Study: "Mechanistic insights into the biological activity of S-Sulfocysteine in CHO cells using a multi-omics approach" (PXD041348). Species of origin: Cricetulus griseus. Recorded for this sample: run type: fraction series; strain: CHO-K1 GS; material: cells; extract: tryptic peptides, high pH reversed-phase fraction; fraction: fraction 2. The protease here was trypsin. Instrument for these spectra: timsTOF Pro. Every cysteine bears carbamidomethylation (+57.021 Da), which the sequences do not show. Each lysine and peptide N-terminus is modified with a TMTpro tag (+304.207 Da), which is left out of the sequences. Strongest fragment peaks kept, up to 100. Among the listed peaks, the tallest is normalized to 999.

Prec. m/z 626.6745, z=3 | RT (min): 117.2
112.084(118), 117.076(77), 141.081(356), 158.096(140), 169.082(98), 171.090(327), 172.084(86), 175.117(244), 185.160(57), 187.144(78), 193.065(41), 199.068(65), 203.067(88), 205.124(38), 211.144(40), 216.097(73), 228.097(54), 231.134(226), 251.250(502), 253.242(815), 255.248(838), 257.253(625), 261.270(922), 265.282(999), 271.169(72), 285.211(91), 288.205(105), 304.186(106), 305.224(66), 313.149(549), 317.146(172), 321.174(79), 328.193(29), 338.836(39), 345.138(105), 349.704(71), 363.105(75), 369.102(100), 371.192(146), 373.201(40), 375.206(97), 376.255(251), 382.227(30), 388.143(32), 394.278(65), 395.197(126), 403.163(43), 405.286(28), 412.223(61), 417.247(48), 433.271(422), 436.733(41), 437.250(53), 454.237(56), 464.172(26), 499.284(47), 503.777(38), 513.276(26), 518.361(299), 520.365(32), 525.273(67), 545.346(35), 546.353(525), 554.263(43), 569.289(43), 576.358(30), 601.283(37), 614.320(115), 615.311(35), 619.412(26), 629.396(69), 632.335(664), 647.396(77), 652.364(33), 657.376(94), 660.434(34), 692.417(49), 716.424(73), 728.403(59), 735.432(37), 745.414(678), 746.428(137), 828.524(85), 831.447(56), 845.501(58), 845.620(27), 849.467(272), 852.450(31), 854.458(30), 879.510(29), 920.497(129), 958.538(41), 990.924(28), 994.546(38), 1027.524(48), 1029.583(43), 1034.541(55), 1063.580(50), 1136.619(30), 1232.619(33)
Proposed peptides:
* AGITSDANVLTNELR [very likely]
Mods: only the fixed ones
Formula: C73[13C]7H137N21[15N]2O28
Calculated monoisotopic mass: 1877.0179 Da
Error: -8.6 ppm
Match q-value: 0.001
Source protein: Proteasome subunit alpha type (Psma4, G3H0C2)
Protein's organism: Cricetulus griseus
Observed mass: 1877.002 Da
Cleavage: one end was not made by the enzyme
Residues the ladder does not order: S5-D6, T11-N12
Labelled peaks:
175.12,y1
288.21,y2
417.25,y3
632.34,y5
745.41,y6
958.54,y8
1029.58,y9
376.26,b1
433.27,b2
546.35,b3
647.40,b4
849.47,b6
920.50,b7
1034.54,b8
513.28,y4-H2O
614.32,y5-H2O
615.31,y5-NH3
728.40,y6-NH3
629.40,b4-H2O
716.42,b5-H2O
831.45,b6-H2O
405.29,a2
518.36,a3
619.41,a4
345.14,internal-TNE
388.14,internal-SDAN